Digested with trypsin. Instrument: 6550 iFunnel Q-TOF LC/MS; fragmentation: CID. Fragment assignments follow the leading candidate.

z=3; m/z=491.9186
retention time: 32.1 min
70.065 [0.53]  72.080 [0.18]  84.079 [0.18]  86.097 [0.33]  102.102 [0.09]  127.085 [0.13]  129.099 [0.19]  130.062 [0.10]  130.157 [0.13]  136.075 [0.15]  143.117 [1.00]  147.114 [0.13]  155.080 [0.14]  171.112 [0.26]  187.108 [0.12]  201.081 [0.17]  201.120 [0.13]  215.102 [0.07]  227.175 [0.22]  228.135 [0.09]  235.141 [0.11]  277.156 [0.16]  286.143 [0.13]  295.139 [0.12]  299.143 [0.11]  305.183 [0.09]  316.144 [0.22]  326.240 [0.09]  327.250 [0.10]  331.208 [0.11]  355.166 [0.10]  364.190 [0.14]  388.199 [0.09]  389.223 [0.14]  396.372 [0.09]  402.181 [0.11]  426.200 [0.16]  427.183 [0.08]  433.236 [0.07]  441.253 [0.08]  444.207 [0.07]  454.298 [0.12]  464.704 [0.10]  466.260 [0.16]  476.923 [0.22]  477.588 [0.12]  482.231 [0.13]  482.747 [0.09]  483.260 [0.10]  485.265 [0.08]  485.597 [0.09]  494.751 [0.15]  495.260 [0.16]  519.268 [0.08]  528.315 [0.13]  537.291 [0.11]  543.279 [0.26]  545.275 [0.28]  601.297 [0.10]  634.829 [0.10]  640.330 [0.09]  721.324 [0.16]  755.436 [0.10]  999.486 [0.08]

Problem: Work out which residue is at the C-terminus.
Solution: It is lysine (K).

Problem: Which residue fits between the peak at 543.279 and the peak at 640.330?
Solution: The gap amounts to 97.051; the matching residue is proline (P) at residue mass 97.053.

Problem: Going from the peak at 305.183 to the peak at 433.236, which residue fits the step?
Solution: Measured gap 128.053 versus residue mass 128.059: a match to glutamine (Q).

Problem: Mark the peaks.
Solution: 147.114: y1, 305.183: y3, 433.236: y4, 494.751: y11^2, 545.275: y12^2, 171.112: b2, 286.143: b3, 543.279: b6, 640.330: b7, 528.315: y5-H2O, 143.117: a2, 70.065: imm. P, 72.080: imm. V, 86.097: imm. L/I

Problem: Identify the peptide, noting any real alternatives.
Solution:
1. AVDVTGPGGSSLQGTK (good, 90%)